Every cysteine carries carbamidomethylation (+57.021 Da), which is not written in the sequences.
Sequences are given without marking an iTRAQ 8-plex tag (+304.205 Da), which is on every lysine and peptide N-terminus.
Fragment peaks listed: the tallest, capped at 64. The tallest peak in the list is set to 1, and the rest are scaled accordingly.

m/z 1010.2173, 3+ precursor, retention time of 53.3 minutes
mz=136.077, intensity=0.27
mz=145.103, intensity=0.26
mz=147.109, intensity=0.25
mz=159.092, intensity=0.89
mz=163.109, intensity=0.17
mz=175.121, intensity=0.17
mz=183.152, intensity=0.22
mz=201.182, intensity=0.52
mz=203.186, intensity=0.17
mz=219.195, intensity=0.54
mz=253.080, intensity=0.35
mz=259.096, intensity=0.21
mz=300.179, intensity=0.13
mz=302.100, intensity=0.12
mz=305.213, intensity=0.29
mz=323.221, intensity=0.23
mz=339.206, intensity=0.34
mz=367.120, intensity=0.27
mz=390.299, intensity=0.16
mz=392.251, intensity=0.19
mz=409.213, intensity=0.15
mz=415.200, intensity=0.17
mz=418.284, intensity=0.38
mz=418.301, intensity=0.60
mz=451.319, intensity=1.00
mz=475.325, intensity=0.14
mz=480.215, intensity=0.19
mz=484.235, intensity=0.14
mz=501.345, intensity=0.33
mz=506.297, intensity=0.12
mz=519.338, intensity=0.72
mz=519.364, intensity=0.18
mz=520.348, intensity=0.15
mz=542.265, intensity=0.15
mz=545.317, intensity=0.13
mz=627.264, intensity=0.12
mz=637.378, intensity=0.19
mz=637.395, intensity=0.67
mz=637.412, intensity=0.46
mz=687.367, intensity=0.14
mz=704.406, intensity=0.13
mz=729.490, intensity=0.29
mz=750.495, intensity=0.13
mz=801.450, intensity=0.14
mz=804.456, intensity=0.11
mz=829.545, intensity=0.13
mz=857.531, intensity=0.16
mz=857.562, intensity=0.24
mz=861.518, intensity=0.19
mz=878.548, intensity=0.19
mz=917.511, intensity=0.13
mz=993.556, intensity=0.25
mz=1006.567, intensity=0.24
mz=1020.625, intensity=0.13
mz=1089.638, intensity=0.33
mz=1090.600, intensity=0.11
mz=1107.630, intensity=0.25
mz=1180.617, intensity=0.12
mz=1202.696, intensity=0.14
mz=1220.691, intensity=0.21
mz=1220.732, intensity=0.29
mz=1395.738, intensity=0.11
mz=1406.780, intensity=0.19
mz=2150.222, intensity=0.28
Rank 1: LTPLQYSLWLDSQGEDQIWK
Conf.: 0.99
Formula: C126[13C]14H214N32[15N]2O40; Mass error: +4.4 ppm; Share of listed intensity explained: 46%; Bond coverage: 12 of 19; Source protein: Conserved oligomeric Golgi complex subunit 5 (Ahy_A07g031409, A0A445C3T7); Protein positions: 783-802; Protein's organism: Arachis hypogaea; Neutral mass: 3027.630 Da; Order not fixed by the main ion series: P3-L4, Y6-S7, L10-E15
Annotation: 136.077 is imm(Y) | 159.092 is imm(W) | 302.100 is GED internal | 305.213 is intact tag | 390.299 is a1 | 415.200 is WLD internal | 418.301 is b1 | 451.319 is y1 | 519.338 is b2 | 637.395 is y2 | 729.490 is b4 | 750.495 is y3 | 829.545 is a5 | 857.531 is b5 | 861.518 is y4-NH3 | 878.548 is y4 | 993.556 is y5 | 1089.638 is b7-H2O | 1090.600 is b7-NH3 | 1107.630 is b7 | 1202.696 is b8-H2O | 1220.732 is b8 | 1406.780 is b9

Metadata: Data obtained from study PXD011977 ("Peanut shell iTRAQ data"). The sample is from Arachis hypogaea. Digestion: trypsin. Spectrometer: TripleTOF 5600.